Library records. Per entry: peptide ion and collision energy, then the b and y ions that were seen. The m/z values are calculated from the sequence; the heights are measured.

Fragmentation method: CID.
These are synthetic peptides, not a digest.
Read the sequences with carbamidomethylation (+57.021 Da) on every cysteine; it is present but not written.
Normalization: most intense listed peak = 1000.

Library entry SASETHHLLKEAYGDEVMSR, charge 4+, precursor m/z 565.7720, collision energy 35
1304.659, 2 b12+
1156.494, 5 y10+
1027.451, 1 y9+
976.485, 6 b9+
956.414, 12 y8+
934.445, 51 b17++
884.910, 269 b16++
863.401, 4 b8+
820.389, 54 b15++
793.351, 35 y7+
762.876, 26 b14++
755.882, 55 y13++
750.317, 21 b7+
736.329, 22 y6+
734.365, 33 b13++
725.016, 73 y19+++
701.337, 1000 y18+++
699.340, 48 y12++
672.327, 58 y17+++
652.833, 11 b12++
629.312, 49 y16+++
623.299, 112 b17+++
621.302, 48 y5+
617.315, 90 b11++
613.258, 3 b6+
595.630, 16 y15+++
590.276, 155 b16+++
578.751, 15 y10++
552.793, 17 b10++
547.262, 112 b15+++
514.229, 12 y9++
504.257, 70 y13+++
492.260, 135 y4+
489.912, 30 b13+++
488.746, 12 b9++
478.711, 12 y8++
476.199, 5 b5+
466.562, 16 y12+++
435.558, 3 b12+++
432.204, 15 b8++
397.179, 5 y7++
393.191, 289 y3+
375.151, 28 b4+
368.865, 6 b10+++
368.668, 6 y6++
326.166, 3 b9+++
311.155, 5 y5++
288.472, 1 b8+++
262.151, 45 y2+
246.634, 17 y4++
246.108, 2 b3+
197.099, 4 y3++
175.119, 6 y1+
159.076, 1 b2+

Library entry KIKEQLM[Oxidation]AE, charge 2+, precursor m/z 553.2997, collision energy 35
977.497, 712 y8+
958.539, 104 b8+
887.502, 515 b7+
864.413, 775 y7+
740.466, 744 b6+
736.318, 161 y6+
627.382, 299 b5+
607.276, 166 y5+
499.324, 279 b4+
489.252, 112 y8++
479.773, 1000 b8++
444.255, 361 b7++
432.710, 15 y7++
370.281, 277 b3+
366.133, 381 y3+
314.195, 8 b5++
250.166, 4 b4++
242.186, 250 b2+
219.098, 421 y2+
148.060, 1 y1+

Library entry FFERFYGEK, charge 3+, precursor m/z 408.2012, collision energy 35
947.441, 4 b7+
890.420, 3 b6+
799.410, 1 y6+
727.356, 5 b5+
643.309, 10 y5+
580.288, 9 b4+
538.745, 1000 b8++
538.264, 1000 y8++
496.240, 29 y4+
474.224, 10 b7++
445.713, 20 b6++
424.187, 6 b3+
400.208, 99 y6++
364.182, 23 b5++
333.177, 50 y3+
322.158, 6 y5++
295.144, 91 b2+
290.648, 18 b4++
276.155, 8 y2+
248.624, 5 y4++
167.092, 1 y3++
147.113, 23 y1+
138.581, 1 y2++

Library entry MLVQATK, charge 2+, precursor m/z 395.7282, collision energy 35
659.409, 261 y6+
644.344, 17 b6+
546.325, 1000 y5+
543.296, 13 b5+
472.259, 12 b4+
447.256, 123 y4+
344.200, 48 b3+
330.208, 7 y6++
319.198, 31 y3+
273.666, 9 y5++
248.160, 23 y2+
245.132, 327 b2+
147.113, 13 y1+

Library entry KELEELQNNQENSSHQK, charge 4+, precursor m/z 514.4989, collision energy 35
1185.524, 1 y10+
1098.543, 1 b9+
984.500, 2 b8+
957.438, 1 y8+
899.422, 2 y15++
870.457, 23 b7+
842.880, 2 y14++
829.380, 5 y7+
822.379, 2 b14++
778.863, 6 b13++
778.358, 10 y13++
742.398, 120 b6+
735.347, 3 b12++
713.837, 88 y12++
700.337, 12 y6+
657.295, 771 y11++
642.964, 27 y16+++
629.314, 406 b5+
613.804, 27 b10++
599.950, 15 y15+++
594.275, 112 b15+++
593.266, 1000 y10++
586.294, 12 y5+
562.256, 16 y14+++
549.775, 26 b9++
536.244, 149 y9++
519.241, 3 y13+++
500.271, 81 b4+
492.753, 97 b8++
479.223, 61 y8++
476.227, 145 y12+++
438.532, 192 y11+++
435.732, 190 b7++
415.194, 34 y7++
395.846, 75 y10+++
371.703, 151 b6++
357.832, 80 y9+++
350.672, 12 y6++
315.161, 24 b5++
293.651, 5 y5++
277.131, 2 y7+++
275.171, 6 y2+
258.145, 15 b2+
250.639, 6 b4++
234.117, 2 y6+++
186.118, 3 b3++
167.092, 1 y4+++
147.113, 2 y1+

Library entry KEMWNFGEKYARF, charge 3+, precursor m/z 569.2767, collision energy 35
1448.678, 1 y11+
1317.637, 5 y10+
1150.535, 7 b9+
1131.558, 32 y9+
1022.440, 56 b8+
1017.515, 37 y8+
893.397, 15 b7+
870.447, 106 y7+
836.376, 16 b6+
813.425, 39 y6+
789.364, 1000 y12++
770.872, 24 b12++
724.843, 650 y11++
692.821, 11 b11++
689.308, 27 b5+
684.383, 113 y5+
659.322, 183 y10++
657.303, 20 b10++
575.265, 11 b4+
566.283, 1 y9++
556.288, 289 y4+
509.261, 73 y8++
447.202, 9 b7++
435.727, 58 y7++
418.692, 8 b6++
407.216, 9 y6++
393.224, 87 y3+
389.185, 21 b3+
345.157, 2 b5++
342.695, 46 y5++
322.187, 21 y2+
288.136, 2 b4++
278.648, 12 y4++
258.145, 15 b2+
197.116, 5 y3++
195.096, 4 b3++
166.086, 5 y1+
161.597, 1 y2++